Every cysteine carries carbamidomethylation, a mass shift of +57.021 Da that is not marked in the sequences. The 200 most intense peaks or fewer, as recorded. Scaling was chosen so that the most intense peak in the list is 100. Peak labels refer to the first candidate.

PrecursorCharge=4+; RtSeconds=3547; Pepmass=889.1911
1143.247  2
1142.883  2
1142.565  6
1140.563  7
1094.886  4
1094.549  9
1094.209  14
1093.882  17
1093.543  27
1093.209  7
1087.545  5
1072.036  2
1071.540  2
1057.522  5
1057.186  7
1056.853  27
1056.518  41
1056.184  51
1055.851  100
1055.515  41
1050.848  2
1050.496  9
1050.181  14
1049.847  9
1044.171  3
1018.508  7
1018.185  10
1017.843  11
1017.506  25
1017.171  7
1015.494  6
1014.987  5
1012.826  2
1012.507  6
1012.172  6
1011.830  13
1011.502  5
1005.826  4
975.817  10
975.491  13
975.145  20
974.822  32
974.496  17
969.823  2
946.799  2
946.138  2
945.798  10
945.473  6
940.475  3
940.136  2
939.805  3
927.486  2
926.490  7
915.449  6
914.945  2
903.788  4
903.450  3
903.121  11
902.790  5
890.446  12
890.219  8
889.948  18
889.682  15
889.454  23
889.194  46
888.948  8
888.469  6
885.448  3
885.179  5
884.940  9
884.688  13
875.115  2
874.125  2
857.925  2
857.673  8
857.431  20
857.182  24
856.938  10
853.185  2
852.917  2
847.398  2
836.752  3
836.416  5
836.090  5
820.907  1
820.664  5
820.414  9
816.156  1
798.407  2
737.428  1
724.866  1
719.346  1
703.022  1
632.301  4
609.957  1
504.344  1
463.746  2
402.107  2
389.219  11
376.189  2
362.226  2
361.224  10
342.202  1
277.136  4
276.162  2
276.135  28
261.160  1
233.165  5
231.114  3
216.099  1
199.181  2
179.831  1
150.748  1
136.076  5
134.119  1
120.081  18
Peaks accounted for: 914.945: y15²⁺ | 1014.987: y17²⁺ | 1071.540: y18²⁺ | 836.090: y21³⁺ | 902.790: y23³⁺ | 945.473: y24³⁺ | 974.496: y25³⁺ | 1017.171: y26³⁺ | 1055.515: y27³⁺ | 1093.209: y28³⁺ | 276.135: b3 | 389.219: b4 | 632.301: b6 | 719.346: b7 | 847.398: b8 | 798.407: b15²⁺ | 1142.565: b21²⁺ | 361.224: a4 | 884.688: p-NH3⁴⁺ | 376.189: internal-FID | 120.081: imm(F) | 136.076: imm(Y) | 277.136: b3 iso1 | 362.226: a4 iso1 | 884.940: p-NH3⁴⁺ iso1 | 903.121: y23³⁺ iso1 | 903.450: y23³⁺ iso2 | 903.788: y23³⁺ iso3 | 915.449: y15²⁺ iso1 | 1015.494: y17²⁺ iso1 | 1017.506: y26³⁺ iso1 | 1017.843: y26³⁺ iso2 | 1018.185: y26³⁺ iso3 | 1055.851: y27³⁺ iso1 | 1056.184: y27³⁺ iso2 | 1056.518: y27³⁺ iso3 | 1072.036: y18²⁺ iso1 | 1093.543: y28³⁺ iso1 | 1093.882: y28³⁺ iso2 | 1094.209: y28³⁺ iso3
Hits:
  GAFIDQSQSLNIHIAEPNYGKLTSMHFYGWK at M+1 (prob. 90%)
PTMs: none | Molecular formula: C163H238N42O46S | Calculated mass: 3551.7296 Da | Backbone bonds with an ion: 12 of 30 | Protein match: Ribonucleoside-diphosphate reductase large subunit (RRM1, P23921) | Protein positions: 699-729 | Protein's organism: Homo sapiens | Neutral mass: 3552.735 Da (M+1 peak) | Residues the ladder does not order: G1-F3, S9-L10, N11-H13, P17-K21, L22-K31

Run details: Sample source (organism): Homo sapiens. For digestion, trypsin was used. Tandem mass spectra were obtained by HCD.